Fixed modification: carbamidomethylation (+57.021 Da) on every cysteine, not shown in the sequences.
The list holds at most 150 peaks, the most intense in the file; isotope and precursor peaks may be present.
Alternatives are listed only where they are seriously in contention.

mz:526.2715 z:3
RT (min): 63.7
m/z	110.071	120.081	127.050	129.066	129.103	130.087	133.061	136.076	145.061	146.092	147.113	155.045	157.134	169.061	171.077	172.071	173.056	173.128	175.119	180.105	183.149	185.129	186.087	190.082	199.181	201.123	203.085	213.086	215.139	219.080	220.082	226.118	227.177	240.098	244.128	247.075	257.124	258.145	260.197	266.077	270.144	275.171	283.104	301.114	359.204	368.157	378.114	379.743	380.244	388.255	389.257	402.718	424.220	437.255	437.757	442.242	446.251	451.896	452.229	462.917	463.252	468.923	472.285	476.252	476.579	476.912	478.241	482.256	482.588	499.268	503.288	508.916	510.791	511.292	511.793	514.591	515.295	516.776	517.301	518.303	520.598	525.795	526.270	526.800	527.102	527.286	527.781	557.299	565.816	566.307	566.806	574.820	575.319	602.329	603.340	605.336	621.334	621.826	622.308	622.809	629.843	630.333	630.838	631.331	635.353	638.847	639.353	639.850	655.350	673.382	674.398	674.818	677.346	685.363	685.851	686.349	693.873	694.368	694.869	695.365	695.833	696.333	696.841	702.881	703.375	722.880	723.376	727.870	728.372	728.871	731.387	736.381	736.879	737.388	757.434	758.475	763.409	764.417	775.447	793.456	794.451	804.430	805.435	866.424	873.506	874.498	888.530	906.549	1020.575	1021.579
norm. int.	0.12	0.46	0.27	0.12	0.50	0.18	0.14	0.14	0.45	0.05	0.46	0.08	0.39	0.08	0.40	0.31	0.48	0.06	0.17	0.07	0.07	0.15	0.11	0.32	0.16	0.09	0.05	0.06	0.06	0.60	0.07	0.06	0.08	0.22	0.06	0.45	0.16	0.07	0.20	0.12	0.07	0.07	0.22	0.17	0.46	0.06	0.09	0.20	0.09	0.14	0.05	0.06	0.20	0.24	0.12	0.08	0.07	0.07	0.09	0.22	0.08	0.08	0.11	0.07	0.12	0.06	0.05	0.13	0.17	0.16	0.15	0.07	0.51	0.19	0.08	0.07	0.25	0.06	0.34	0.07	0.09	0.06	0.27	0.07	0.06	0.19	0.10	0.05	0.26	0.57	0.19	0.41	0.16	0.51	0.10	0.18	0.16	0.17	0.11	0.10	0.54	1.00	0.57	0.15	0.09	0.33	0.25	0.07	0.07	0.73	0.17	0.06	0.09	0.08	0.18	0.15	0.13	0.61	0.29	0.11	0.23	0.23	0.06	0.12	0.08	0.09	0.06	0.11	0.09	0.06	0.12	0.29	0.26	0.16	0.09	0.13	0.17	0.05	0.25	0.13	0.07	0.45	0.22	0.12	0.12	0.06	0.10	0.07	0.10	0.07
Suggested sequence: DGQQQFDKLEQLK (confidence 0.99)
Modified residues: none; Chemical formula: C68H109N19O24; Monoisotopic mass: 1575.7893 Da; Precursor error: +2.1 ppm; Matched intensity: 45%; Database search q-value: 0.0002; Source protein: Trifunctional enzyme subunit alpha, mitochondrial (WBGene00099283, A0A2A6BV34); Location: 113-125; Measured neutral mass: 1575.793 Da
Annotated peaks:
120.081	immonium F
129.103	y1-H2O
130.087	y1-NH3
145.061	a2
147.113	y1
155.045	b2-H2O
173.056	b2
186.087	int(GQ)
244.128	int(DK)
257.124	int(QQ)
260.197	y2
283.104	b3-H2O
301.114	b3
379.743	y6^2+
380.244	y6^2+ iso1
388.255	y3
389.257	y3 iso1
437.255	y7^2+
437.757	y7^2+ iso1
468.923	y11^3+
510.791	y8^2+
511.292	y8^2+ iso1
511.793	y8^2+ iso2
517.301	y4
518.303	y4 iso1
520.598	precursor-NH3^3+
526.270	precursor^3+
565.816	y9-H2O^2+
566.307	y9-NH3^2+
566.806	y9-NH3^2+ iso1
574.820	y9^2+
575.319	y9^2+ iso1
629.843	y10-H2O^2+
630.333	y10-NH3^2+
630.838	y10-NH3^2+ iso1
638.847	y10^2+
639.353	y10^2+ iso1
639.850	y10^2+ iso2
693.873	y11-H2O^2+
694.368	y11-NH3^2+
694.869	y11-NH3^2+ iso1
695.365	y11-NH3^2+ iso2
702.881	y11^2+
722.880	y12-NH3^2+
723.376	y12-NH3^2+ iso1
731.387	y12^2+
758.475	y6
873.506	y7
1020.575	y8
1021.579	y8 iso1

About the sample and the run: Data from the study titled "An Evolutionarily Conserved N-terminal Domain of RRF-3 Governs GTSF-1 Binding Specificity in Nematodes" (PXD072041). The study covers Caenorhabditis briggsae and Pristionchus pacificus. Conditions of this sample: material: whole animals (gravid adults); genotype: wild type; treatment: IgG control (rabbit IgG); time: adult; extract: immunoprecipitation. Protein digestion was performed with trypsin. MS instrument: Q Exactive Plus | fragmentation: HCD.